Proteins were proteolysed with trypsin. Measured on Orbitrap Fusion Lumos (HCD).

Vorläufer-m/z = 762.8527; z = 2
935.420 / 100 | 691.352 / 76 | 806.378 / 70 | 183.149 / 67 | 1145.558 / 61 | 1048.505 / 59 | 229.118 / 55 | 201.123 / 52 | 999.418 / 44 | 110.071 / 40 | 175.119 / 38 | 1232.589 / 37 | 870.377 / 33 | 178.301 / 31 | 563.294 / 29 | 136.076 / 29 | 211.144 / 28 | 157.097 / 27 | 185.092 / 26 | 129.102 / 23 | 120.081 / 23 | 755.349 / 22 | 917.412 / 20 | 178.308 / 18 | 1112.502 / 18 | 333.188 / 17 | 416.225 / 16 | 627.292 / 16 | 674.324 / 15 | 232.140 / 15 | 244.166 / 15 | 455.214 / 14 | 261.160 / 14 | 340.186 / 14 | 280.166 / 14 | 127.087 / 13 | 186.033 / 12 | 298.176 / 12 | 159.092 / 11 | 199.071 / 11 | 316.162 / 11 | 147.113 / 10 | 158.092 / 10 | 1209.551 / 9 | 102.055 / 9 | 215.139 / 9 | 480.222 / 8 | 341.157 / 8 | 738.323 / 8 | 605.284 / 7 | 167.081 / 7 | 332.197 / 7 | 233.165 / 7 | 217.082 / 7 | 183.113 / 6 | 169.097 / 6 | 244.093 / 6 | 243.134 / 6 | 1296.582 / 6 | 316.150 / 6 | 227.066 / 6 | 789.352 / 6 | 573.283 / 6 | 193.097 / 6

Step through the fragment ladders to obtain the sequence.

Since the precursor at m/z 762.8527 has charge 2+, its neutral mass is 1523.691 Da.

y series | from C-terminus | start H2O + H+ (19.018):
y1 175.119: +156.101 = R
y2 232.140: +57.021 = G
y3 333.188: +101.048 = T
y4 480.222: +147.034 = M(+15.99)
y5 627.292: +147.070 = F
y6 755.349: +128.057 = Q
y7 870.377: +115.028 = D
y8 999.418: +129.041 = E
y9 1112.502: +113.084 = L/I
y10 1209.551: +97.049 = P
y11 1296.582: +87.031 = S
The gap from the last y ion to the whole peptide (MH+) is 228.12, which corresponds to tentatively D + L/I, or E + V, order unknown

Beginning at a proton (1.007), read the b ions from the N-terminus:
b2 229.118: +228.111 = tentatively D + L/I, or E + V, or M + P, order unknown
b3 316.150: +87.032 = S

So far the sequence reads [228.111 Da]SPLEDQFM[Oxidation]TGR, with masses in place of the unread parts. Any L could be I.

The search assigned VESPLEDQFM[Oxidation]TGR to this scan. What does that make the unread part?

- VE: calculated 228.111, observed 228.111
Calculated mass 1523.693 Da; observed 1523.691 Da.

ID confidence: confident, 99%
Annotated peaks: 935.42 -> y8-64; 691.35 -> y6-64; 806.38 -> y7-64; 1145.56 -> y10-64; 1048.51 -> y9-64; 229.12 -> b2; 201.12 -> a2; 999.42 -> y8; 175.12 -> y1; 1232.59 -> y11-64; 870.38 -> y7; 563.29 -> y5-64; 120.08 -> F immonium; 755.35 -> y6; 1112.50 -> y9; 333.19 -> y3; 416.23 -> y4-64; 627.29 -> y5; 232.14 -> y2; 455.21 -> internal PLED; 340.19 -> internal PLE; 280.17 -> internal SPL-18; 298.18 -> internal SPL; 316.16 -> y3-17; 158.09 -> y1-17; 1209.55 -> y10; 102.06 -> E immonium; 480.22 -> y4; 738.32 -> y6-17; 605.28 -> y10(2+); 1296.58 -> y11; 316.15 -> b3; 573.28 -> y10-64(2+)